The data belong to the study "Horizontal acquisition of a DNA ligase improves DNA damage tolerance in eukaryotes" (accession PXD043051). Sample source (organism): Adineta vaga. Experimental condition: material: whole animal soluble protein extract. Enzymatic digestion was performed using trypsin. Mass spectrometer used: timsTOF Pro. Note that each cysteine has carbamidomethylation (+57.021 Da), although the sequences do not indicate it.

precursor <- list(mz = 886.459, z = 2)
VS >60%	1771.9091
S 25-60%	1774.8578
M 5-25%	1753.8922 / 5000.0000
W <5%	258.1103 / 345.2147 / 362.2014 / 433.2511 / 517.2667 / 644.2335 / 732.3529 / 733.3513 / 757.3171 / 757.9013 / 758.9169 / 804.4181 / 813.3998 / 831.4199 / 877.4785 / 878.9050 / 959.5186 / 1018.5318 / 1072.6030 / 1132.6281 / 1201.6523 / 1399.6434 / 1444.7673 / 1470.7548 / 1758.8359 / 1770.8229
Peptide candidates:
#1 EQAIEELKVTNGDPTK [0.90]
Calculated mass: 1770.9000 Da
Explained intensity: 58%
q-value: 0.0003
Order not fixed by the main ion series: E1-Q2, A3-E5, T10-N11, G12-D13, P14-K16
Annotation:
- 258.1103: b2
- 345.2147: y3
- 517.2667: y5
- 732.3529: y7
- 757.9013: y14^2+
- 813.3998: b7
- 831.4199: y8
- 959.5186: y9
- 1072.6030: y10
- 1201.6523: y11
- 1771.9091: precursor